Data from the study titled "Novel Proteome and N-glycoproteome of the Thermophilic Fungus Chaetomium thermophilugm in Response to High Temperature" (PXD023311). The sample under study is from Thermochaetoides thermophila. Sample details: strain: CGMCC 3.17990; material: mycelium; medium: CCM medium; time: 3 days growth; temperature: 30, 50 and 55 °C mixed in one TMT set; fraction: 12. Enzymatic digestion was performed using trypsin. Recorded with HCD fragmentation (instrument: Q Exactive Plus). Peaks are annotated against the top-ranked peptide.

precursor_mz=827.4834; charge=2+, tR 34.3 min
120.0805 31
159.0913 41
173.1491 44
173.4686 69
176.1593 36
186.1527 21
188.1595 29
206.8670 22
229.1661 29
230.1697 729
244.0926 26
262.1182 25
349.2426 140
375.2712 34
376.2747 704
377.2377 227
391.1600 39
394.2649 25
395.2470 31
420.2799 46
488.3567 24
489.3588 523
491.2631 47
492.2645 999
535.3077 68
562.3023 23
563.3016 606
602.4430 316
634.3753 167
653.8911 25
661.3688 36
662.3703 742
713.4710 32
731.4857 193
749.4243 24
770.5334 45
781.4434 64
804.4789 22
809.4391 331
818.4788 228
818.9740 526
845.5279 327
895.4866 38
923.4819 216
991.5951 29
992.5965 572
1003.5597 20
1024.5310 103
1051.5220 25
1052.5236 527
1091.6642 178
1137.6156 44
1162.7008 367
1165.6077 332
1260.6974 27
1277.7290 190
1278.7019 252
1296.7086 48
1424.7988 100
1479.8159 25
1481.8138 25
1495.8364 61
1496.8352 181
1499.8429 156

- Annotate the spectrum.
  120.0805,immonium F
230.1697,intact tag
244.0926,int. NE
262.1182,int. FN
349.2426,a1
376.2747,y1
377.2377,b1
391.1600,int. FNE
489.3588,y2
492.2645,b2
535.3077,a3
563.3016,b3
602.4430,y3
634.3753,a4
662.3703,b4
713.4710,y4-18
731.4857,y4
781.4434,a5
809.4391,b5
818.4788,prec-18^2+
818.9740,prec-17^2+
845.5279,y5
895.4866,a6
923.4819,b6
992.5965,y6
1024.5310,a7
1052.5236,b7
1091.6642,y7
1137.6156,a8
1162.7008,y8
1165.6077,b8
1277.7290,y9
1278.7019,b9

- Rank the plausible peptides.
  1) [TMT6plex]-FDAVFNEILK[TMT6plex] - 0.99